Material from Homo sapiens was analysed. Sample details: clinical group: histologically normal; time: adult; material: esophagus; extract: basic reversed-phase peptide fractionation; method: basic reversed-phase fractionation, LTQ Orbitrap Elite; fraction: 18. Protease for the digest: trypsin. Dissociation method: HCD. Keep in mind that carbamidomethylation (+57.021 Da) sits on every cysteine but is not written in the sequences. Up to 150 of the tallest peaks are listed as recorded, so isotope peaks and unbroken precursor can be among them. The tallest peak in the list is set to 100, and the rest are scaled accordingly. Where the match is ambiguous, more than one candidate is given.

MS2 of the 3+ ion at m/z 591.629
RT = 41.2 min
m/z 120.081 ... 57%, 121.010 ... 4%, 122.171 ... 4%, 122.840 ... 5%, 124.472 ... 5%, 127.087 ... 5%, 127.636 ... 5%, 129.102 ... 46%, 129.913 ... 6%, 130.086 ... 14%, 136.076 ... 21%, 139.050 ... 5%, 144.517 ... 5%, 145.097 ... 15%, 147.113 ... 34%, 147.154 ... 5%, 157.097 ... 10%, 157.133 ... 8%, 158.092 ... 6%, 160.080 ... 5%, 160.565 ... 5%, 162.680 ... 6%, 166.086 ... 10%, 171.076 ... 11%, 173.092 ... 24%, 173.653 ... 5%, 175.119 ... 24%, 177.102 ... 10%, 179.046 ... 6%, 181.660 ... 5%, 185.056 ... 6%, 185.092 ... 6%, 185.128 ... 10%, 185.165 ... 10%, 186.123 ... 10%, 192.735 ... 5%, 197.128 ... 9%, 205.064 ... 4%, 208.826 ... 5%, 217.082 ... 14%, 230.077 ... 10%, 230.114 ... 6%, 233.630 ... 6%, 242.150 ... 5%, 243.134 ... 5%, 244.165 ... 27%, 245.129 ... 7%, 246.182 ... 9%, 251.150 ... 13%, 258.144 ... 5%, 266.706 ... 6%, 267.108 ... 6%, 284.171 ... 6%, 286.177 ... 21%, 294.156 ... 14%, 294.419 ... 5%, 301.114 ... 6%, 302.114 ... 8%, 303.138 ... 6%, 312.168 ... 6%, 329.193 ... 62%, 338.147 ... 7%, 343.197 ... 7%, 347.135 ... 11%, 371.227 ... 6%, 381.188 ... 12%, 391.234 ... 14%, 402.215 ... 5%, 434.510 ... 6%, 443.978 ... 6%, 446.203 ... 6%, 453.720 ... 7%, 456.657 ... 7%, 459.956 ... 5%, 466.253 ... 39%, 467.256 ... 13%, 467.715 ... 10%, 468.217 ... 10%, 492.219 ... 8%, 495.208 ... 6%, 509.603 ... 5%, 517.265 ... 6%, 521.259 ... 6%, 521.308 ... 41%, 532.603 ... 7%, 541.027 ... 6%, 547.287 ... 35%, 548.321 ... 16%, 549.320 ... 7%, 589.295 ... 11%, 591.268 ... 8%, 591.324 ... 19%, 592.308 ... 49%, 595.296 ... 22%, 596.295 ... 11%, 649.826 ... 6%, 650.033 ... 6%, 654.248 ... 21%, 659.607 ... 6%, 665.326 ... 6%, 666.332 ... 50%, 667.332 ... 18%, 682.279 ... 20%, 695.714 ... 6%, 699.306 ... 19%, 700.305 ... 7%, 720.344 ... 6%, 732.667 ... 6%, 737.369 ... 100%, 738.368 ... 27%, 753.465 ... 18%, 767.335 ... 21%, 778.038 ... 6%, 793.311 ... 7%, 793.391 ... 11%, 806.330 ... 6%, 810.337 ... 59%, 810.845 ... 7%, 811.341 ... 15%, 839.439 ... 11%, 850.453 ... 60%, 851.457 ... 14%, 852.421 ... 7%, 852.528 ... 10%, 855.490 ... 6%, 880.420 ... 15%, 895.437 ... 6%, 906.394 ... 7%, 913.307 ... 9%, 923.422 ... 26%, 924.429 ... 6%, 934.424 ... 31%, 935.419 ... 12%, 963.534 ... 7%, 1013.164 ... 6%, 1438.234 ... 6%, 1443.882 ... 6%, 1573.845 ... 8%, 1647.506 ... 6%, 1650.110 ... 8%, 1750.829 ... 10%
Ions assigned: 129.10 a1, 157.10 b1, 158.09 y1-NH3, 175.12 y1, 233.63 y4++, 294.16 b2, 301.11 int(GDQ), 312.17 y3-NH3, 329.19 y3, 338.15 int(AEH), 381.19 b3, 466.25 y4, 467.26 y4 isotope, 492.22 b4-H2O, 595.30 y5, 596.30 y5 isotope, 666.33 y6, 667.33 y6 isotope, 682.28 b6, 720.34 y7-NH3, 737.37 y7, 738.37 y7 isotope, 793.31 b7-NH3, 810.34 b7, 811.34 b7 isotope, 850.45 y8, 851.46 y8 isotope, 906.39 b8-NH3, 923.42 b8, 924.43 b8 isotope, 963.53 y9
Likeliest peptide: [Carbamyl]-LHSEGDQLLAAEHPGR [firm]
Chemical formula: C74H117N25O26 | Intensity explained: 38% | Bonds covered: 12 of 15 | Source protein: Periplakin (PPL, O60437) | Order not shown by the fragments: E4-D6, P14-G15